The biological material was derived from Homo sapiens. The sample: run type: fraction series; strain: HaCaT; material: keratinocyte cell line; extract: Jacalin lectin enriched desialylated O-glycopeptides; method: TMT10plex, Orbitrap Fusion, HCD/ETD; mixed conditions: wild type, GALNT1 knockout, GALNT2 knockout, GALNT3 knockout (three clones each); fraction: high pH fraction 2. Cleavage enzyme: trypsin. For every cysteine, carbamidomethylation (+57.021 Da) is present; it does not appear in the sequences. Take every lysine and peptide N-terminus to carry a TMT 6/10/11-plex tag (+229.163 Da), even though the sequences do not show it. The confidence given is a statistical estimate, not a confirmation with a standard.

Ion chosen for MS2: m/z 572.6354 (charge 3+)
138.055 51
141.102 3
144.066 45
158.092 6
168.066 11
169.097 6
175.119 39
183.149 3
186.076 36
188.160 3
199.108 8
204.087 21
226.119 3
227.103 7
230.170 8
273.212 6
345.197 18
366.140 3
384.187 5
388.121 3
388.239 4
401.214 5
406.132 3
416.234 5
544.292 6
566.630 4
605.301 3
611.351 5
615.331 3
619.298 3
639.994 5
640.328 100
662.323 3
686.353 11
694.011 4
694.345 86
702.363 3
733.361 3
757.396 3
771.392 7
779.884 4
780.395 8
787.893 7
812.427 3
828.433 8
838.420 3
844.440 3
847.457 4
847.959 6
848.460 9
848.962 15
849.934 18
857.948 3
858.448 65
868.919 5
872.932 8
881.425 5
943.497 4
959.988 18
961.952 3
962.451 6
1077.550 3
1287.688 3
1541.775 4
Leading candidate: unidentified
Observed mass: 1714.884 Da